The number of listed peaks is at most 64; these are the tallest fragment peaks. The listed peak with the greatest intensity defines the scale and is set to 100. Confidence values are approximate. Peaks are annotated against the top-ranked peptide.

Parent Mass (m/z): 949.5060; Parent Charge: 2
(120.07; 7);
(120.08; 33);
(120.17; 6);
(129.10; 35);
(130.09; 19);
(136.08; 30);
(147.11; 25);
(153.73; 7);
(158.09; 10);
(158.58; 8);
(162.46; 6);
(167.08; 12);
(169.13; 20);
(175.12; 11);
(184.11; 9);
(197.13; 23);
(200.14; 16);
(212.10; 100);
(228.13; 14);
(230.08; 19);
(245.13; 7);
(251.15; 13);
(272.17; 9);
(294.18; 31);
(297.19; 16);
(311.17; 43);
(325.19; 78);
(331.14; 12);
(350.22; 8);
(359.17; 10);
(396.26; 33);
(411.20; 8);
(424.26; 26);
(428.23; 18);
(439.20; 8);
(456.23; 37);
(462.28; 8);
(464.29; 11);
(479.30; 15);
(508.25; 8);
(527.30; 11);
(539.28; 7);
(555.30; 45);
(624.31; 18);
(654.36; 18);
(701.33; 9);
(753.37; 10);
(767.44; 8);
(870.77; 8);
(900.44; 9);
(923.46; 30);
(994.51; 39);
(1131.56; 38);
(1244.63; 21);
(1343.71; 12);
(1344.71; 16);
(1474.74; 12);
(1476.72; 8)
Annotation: 147.11 (y1), 294.18 (y2), 464.29 (y4), 624.31 (y5), 753.37 (y6), 923.46 (y8), 994.51 (y9), 1131.56 (y10), 1244.63 (y11), 1343.71 (y12), 1474.74 (y13), 197.13 (b2), 311.17 (b3), 424.26 (b4), 555.30 (b5), 654.36 (b6), 767.44 (b7), 129.10 (y1-H2O), 130.09 (y1-NH3), 169.13 (a2), 396.26 (a4), 527.30 (a5), 184.11 (int(PN-CO)), 200.14 (int(NI-CO)), 212.10 (int(PN)), 228.13 (int(NI)), 245.13 (int(IM)), 251.15 (int(IH)), 325.19 (int(PNI)), 331.14 (int(C(+57.02)GL)), 350.22 (int(VIH)), 359.17 (int(NIM)), 456.23 (int(PNIM)), 120.08 (immonium F), 1344.71 (y12 M+1)
Potential peptides:
1. VPNIMVIHAGLEC(+57.02)GLFK | 99%
Elemental formula: C86H140N22O22S2; Precursor error: +1.1 ppm; From protein: Cytosol non-specific dipeptidase (pepD, B4EUU6); Residues: 422-438; Measured neutral mass: 1896.997 Da; Residues whose order the peaks leave open: V1-P2, G10-L11, G14-L15

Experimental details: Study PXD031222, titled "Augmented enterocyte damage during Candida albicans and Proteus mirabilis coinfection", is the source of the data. Organisms in this study: Candida albicans and Proteus mirabilis HI4320. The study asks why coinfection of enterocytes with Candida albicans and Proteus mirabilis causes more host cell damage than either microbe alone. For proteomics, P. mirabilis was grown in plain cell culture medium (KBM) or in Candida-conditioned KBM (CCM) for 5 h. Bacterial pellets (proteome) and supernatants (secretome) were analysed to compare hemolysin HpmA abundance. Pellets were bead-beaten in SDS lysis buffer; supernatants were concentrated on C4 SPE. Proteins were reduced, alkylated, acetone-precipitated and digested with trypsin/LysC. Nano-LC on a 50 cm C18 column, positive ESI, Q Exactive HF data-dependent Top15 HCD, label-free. Conditions of this sample: strain: HI4320; medium: KBM cell culture medium; treatment: none (unconditioned medium); time: 5 h. The proteins had been digested by trypsin. The mass spectrometer used for acquisition was Q Exactive HF.